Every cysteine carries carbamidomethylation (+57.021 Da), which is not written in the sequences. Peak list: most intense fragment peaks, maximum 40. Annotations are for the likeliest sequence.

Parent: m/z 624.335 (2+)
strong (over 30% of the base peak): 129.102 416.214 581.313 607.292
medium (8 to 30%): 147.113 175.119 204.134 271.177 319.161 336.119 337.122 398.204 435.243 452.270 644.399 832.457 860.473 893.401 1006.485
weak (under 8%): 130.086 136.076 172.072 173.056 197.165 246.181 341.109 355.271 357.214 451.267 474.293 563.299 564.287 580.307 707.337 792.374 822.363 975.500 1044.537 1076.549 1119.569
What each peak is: y(1)-18 at 129.102, y(1)-17 at 130.086, Imm-Y at 136.076, y(1) at 147.113, y(2) at 204.134, y(3) at 319.161, b(3) at 355.271, y(4)-18 at 398.204, y(4) at 416.214, y(7) at 707.337, y(8) at 822.363, b(8) at 832.457, y(9) at 893.401, y(10) at 1006.485, b(10) at 1044.537, y(11) at 1119.569
Leading candidate: KLLADAGYPN(deam)GK
How sure: 0.99
Other contenders: nothing close
Formula: C56H90N14O18; Theoretical neutral mass: 1246.6558 Da; Intensity explained: 39%; Cleavages seen: 9 of 11; Measured neutral mass: 1246.655 Da; Stretches of unproven order: A6-Y8

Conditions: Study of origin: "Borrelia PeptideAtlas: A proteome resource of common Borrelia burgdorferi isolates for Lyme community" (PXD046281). The sample was sourced from Borreliella burgdorferi. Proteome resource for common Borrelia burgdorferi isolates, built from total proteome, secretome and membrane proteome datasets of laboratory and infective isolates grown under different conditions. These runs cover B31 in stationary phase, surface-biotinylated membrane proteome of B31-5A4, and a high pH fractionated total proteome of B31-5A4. Conditions of this sample: run type: fraction series; strain: B31-5A4; extract: total proteome, high pH reversed-phase fractionation; fraction: fraction 5.